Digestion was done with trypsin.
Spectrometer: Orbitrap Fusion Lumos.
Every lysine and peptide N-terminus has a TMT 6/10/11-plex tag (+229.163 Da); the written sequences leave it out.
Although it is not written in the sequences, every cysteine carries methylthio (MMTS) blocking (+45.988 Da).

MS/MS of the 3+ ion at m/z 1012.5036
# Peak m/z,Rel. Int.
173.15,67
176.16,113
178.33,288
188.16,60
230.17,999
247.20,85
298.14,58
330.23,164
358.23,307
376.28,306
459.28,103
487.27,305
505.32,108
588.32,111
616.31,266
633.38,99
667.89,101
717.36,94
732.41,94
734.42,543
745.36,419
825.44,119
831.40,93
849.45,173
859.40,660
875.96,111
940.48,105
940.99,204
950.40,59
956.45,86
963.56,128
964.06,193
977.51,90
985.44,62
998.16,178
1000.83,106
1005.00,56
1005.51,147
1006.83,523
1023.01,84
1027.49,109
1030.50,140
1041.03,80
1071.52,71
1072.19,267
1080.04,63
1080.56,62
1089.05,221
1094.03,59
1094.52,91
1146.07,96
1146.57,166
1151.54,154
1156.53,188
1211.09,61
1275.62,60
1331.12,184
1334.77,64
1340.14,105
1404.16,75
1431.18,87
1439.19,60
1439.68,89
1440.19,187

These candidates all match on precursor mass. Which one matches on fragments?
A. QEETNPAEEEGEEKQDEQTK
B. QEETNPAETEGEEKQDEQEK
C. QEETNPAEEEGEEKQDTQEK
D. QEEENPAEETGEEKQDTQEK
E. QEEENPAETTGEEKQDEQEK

D
Series b and y, matched ions: 15 for A, 10 for B, 17 for C, 25 for D and 17 for E.

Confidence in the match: confident
Fragment annotation: {"230.17": "cleaved tag", "298.14": "internal PAE", "330.23": "a1", "358.23": "b1", "376.28": "y1", "459.28": "a2", "487.27": "b2", "505.32": "y2", "588.32": "a3", "616.31": "b3", "633.38": "y3", "667.89": "y7^2", "717.36": "a4", "732.41": "y8^2", "734.42": "y4", "745.36": "b4", "825.44": "y10^2", "831.40": "a5", "849.45": "y5", "859.40": "b5", "875.96": "y11^2", "940.48": "y12^2", "940.99": "y12^2 13C", "956.45": "b6", "977.51": "y6", "1005.00": "y13^2", "1006.83": "precursor-NH3^3", "1027.49": "b7", "1080.04": "y15-H2O^2", "1089.05": "y15^2", "1094.03": "b15^2", "1146.07": "y16^2", "1146.57": "y16^2 13C", "1151.54": "b16^2", "1156.53": "b8", "1331.12": "y19-NH3^2", "1334.77": "y7"}